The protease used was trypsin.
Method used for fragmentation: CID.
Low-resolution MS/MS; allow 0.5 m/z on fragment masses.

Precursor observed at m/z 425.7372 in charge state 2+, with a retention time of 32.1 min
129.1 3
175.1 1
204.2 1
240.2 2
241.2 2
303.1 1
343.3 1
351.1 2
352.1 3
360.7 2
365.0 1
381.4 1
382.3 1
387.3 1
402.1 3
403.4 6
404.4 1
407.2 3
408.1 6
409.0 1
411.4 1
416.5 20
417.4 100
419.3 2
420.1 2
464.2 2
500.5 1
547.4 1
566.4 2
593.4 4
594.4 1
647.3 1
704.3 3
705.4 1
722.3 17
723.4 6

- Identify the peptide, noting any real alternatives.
  1. KEELFGK: 99%

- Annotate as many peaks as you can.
  prec-H2O^2 = 416.5, y6 = 722.3, y6 iso1 = 723.4, y5 = 593.4, y1-H2O = 129.1, y3 = 351.1, y5 iso1 = 594.4

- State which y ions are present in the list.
  y3, y5 and y6.